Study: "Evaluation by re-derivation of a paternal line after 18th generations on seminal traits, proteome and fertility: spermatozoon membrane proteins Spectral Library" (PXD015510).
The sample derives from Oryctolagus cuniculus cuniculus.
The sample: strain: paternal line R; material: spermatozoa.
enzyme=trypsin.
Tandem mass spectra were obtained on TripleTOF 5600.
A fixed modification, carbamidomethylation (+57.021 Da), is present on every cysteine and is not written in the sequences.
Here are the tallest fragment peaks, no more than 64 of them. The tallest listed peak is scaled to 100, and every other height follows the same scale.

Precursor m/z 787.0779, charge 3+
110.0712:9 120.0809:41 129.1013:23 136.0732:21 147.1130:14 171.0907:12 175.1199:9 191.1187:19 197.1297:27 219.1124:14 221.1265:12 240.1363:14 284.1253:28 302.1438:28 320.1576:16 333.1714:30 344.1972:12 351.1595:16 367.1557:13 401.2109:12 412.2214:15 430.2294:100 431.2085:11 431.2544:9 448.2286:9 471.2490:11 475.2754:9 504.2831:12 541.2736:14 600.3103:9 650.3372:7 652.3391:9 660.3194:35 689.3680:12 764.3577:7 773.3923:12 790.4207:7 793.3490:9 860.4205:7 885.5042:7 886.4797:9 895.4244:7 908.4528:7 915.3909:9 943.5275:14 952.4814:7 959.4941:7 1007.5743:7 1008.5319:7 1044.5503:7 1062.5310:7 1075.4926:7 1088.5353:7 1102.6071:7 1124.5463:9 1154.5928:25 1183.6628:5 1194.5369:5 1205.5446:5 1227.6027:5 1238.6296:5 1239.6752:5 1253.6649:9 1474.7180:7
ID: AFTFSEKPVFVYGLLTEPGEK
Certainty: 99%
Modified residues: none; Calculated mass: 2358.2148 Da; Error: -1.2 ppm; Bonds covered: 12 of 20; Measured neutral mass: 2358.212 Da; Stretches of unproven order: A1-F2, F4-P8, V9-F10, T16-E17, G19-E20
Peak assignments: 147.1130 is y1; 333.1714 is y3; 430.2294 is y4; 660.3194 is y6; 773.3923 is y7; 886.4797 is y8; 943.5275 is y9; 219.1124 is b2; 320.1576 is b3; 908.4528 is b8; 1154.5928 is b10; 1253.6649 is b11; 129.1013 is y1-H2O; 412.2214 is y4-H2O; 1062.5310 is y19-NH3(2+); 191.1187 is a2; 197.1297 is internal-PV; 284.1253 is internal-EPG; 344.1972 is internal-PVF; 120.0809 is imm F; 136.0732 is imm Y